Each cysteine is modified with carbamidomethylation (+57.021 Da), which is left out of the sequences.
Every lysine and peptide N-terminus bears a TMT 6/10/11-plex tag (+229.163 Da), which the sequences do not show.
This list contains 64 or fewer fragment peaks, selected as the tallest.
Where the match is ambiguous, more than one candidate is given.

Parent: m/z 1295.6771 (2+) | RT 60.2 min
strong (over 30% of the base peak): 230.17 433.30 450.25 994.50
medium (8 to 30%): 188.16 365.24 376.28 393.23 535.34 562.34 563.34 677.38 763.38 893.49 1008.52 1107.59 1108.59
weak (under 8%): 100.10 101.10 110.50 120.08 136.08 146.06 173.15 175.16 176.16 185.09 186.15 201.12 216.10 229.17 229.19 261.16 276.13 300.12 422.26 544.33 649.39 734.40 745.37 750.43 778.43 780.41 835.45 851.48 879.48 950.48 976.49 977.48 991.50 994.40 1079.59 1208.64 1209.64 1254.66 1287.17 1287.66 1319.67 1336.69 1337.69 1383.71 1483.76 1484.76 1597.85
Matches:
- YGINTTDIFQTVDLW[Dioxidation]EGK 90%
PTMs: dioxidation on W15; Calculated mass: 2589.3368 Da; Error: +1.1 ppm; Cleavages seen: 17 of 17; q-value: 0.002; Protein: Transgelin-2 (Tagln2, Q9WVA4); Protein positions: 103-120
Labelled peaks: Imm-F 120.08, Imm-Y 136.08, int TV 201.12, int NT 216.10, intact tag 230.17, int IF 261.16, int FQ 276.13, a1 365.24, y1 376.28, b1 393.23, a2 422.26, y2 433.30, b2 450.25, a3 535.34, y3-18 544.33, y3 562.34, b3 563.34, a4 649.39, b4 677.38, a5 750.43, y4-17 763.38, b5 778.43, y4 780.41, a6 851.48, b6 879.48, y5 893.49, b7-18 976.49, b7-17 977.48, y6-17 991.50, b7 994.50, y6 1008.52, a8 1079.59, b8 1107.59, b8 isotope 1108.59, y8 1208.64, y8 isotope 1209.64, b9 1254.66, parent-17(2+) 1287.17, parent-17(2+) isotope 1287.66, y9-17 1319.67, y9 1336.69, b11 1483.76, b11 isotope 1484.76

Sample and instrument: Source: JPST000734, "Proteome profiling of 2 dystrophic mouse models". Species: Mus musculus. Sample conditions: strain: C57BL/6 background; material: tibialis anterior muscle; health: mixed: healthy and Duchenne muscular dystrophy models; time: 16 weeks of age; multiplexed genotypes: wild type, mdx, mdx52 (3 mice each); fraction: IEF fraction 21. Enzyme used for proteolysis: trypsin. Acquisition details: instrument Q Exactive, fragmentation HCD.